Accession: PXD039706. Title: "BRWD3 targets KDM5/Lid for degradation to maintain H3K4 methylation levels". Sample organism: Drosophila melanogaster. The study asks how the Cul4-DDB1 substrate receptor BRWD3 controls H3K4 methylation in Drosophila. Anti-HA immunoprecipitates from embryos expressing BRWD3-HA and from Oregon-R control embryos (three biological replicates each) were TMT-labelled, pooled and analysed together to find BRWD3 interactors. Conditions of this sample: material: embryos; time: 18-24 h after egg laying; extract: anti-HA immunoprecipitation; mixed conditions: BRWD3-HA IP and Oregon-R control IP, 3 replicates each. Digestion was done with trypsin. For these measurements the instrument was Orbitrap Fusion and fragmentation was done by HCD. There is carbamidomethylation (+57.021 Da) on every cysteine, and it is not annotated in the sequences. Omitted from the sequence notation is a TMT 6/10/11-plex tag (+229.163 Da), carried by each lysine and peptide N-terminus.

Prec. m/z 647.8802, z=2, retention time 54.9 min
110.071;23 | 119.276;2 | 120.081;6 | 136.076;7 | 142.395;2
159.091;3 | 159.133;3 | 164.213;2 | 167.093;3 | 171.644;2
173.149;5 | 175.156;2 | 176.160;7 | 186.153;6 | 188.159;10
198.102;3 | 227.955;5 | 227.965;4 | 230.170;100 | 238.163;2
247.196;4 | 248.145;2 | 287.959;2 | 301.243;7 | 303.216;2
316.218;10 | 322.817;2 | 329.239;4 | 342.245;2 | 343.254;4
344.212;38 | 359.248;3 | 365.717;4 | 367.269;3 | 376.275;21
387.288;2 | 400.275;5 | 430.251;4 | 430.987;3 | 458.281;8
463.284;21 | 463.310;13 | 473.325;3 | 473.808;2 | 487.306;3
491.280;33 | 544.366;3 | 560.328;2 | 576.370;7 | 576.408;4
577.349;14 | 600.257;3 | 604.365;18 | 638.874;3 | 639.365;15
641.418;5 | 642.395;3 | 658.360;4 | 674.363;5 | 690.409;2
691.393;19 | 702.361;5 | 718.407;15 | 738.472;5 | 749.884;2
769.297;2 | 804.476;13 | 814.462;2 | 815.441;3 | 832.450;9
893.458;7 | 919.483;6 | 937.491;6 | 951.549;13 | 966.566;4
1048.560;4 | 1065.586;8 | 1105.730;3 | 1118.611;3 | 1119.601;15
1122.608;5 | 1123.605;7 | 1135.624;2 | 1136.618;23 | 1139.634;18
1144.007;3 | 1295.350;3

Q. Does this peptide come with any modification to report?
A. Negative.

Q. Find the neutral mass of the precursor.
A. 1293.746 Da, from (m/z − 1.00728) × 2.

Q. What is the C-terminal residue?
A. The residue is lysine (K).

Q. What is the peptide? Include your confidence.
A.
1. NFLNNSK | 99%

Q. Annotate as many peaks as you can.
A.
Imm-F	120.081
tag ion	230.170
a1	316.218
b1	344.212
y1-NH3	359.248
y1	376.275
a2	463.284
y2	463.310
b2	491.280
y3-NH3	560.328
a3	576.370
y3	577.349
b3	604.365
precursor-H2O++	638.874
precursor-NH3++	639.365
y4-NH3	674.363
a4	690.409
y4	691.393
b4	718.407
y5	804.476
b5	832.450
b6	919.483
y6	951.549

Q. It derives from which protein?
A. Uncharacterized protein, isoform A (CG4093, Q9W1L2), residues 544 to 550; the same sequence is also encoded elsewhere (other genes: 1).

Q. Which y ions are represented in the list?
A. y1, y2, y3, y4, y5 and y6.

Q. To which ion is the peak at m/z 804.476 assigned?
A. Peak m/z 804.476 -> y5: the last 5 residues (LNNSK), charge 1+.

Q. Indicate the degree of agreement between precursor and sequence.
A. The m/z calculates to 647.8796, so the error is +0.9 ppm.